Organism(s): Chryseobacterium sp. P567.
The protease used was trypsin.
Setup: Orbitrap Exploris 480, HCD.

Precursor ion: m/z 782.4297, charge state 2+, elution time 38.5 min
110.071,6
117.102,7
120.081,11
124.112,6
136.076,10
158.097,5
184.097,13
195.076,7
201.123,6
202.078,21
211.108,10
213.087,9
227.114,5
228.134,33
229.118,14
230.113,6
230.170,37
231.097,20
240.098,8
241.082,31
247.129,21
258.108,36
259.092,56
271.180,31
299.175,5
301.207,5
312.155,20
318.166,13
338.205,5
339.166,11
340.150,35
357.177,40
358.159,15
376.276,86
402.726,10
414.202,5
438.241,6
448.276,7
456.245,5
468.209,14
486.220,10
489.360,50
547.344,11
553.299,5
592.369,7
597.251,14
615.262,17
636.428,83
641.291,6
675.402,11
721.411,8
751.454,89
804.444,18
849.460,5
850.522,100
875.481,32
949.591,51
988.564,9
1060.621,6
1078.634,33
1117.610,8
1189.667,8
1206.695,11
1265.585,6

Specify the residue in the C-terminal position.
K, lysine.

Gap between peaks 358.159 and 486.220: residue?
Gap 128.061: glutamine (Q), residue mass 128.059.

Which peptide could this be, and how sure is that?
EEVQEVVDFLK[+229.1629]
Probability: 0.99

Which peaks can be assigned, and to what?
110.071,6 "?"
117.102,7 "?"
120.081,11 "immonium F"
124.112,6 "?"
136.076,10 "?"
158.097,5 "?"
184.097,13 "?"
195.076,7 "?"
201.123,6 "int(EV-CO)"
202.078,21 "?"
211.108,10 "int(EV-H2O)"
213.087,9 "?"
227.114,5 "?"
228.134,33 "int(VQ)"
229.118,14 "int(EV)"
230.113,6 "int(QE-CO)"
230.170,37 "intact tag"
231.097,20 "a2"
240.098,8 "int(QE-H2O)"
241.082,31 "b2-H2O"
247.129,21 "?"
258.108,36 "int(QE)"
259.092,56 "b2"
271.180,31 "?"
299.175,5 "?"
301.207,5 "?"
312.155,20 "?"
318.166,13 "?"
338.205,5 "?"
339.166,11 "int(EVQ-H2O)"
340.150,35 "b3-H2O"
357.177,40 "int(EVQ)"
358.159,15 "b3"
376.276,86 "y1"
402.726,10 "?"
414.202,5 "?"
438.241,6 "?"
448.276,7 "?"
456.245,5 "int(VQEV)"
468.209,14 "b4-H2O"
486.220,10 "b4"
489.360,50 "y2"
547.344,11 "?"
553.299,5 "?"
592.369,7 "?"
597.251,14 "b5-H2O"
615.262,17 "b5"
636.428,83 "y3"
641.291,6 "?"
675.402,11 "?"
721.411,8 "?"
751.454,89 "y4"
804.444,18 "?"
849.460,5 "?"
850.522,100 "y5"
875.481,32 "?"
949.591,51 "y6"
988.564,9 "?"
1060.621,6 "y7-H2O"
1078.634,33 "y7"
1117.610,8 "?"
1189.667,8 "y8-NH3"
1206.695,11 "y8"
1265.585,6 "?"

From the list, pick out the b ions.
b2, b3, b4 and b5.

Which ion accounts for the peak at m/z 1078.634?
m/z 1078.634 is assigned as y7, that is, the last 7 residues (EVVDFLK), charge 1+.

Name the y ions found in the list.
y1, y2, y3, y4, y5, y6, y7 and y8.